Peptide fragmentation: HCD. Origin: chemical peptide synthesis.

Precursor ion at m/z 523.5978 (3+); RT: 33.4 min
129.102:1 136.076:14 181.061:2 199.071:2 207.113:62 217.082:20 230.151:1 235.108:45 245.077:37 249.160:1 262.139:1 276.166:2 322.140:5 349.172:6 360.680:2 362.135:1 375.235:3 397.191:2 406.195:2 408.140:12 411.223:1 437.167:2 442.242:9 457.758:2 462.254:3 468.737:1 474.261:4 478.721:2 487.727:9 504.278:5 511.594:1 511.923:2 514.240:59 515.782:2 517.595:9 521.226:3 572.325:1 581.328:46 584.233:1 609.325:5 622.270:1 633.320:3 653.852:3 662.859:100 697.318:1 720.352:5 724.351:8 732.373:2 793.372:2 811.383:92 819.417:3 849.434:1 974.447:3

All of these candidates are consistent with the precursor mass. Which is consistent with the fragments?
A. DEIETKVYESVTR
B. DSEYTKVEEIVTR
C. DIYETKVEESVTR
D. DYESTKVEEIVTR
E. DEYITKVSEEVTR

Option: E; peptide: DEYITKVSEEVTR. b and y ions with a match: 4 for A, 2 for B, 9 for C, 4 for D and 16 for E.

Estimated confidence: 99%
What each peak is: {"136.08": "Y immonium", "217.08": "a2+", "230.15": "internal-TK", "245.08": "b2+", "276.17": "y2+", "360.68": "y6++", "375.24": "y3+", "406.20": "internal-EYI", "408.14": "b3+", "442.24": "y11+++", "468.74": "b8++", "474.26": "y8++", "504.28": "y4+", "515.78": "y9-H2O++", "517.60": "parent-H2O+++", "521.23": "b4+", "572.33": "y10-H2O++", "581.33": "y10++", "622.27": "b5+", "633.32": "y5+", "653.85": "y11-H2O++", "662.86": "y11++", "720.35": "y6+", "819.42": "y7+", "849.43": "b7+"}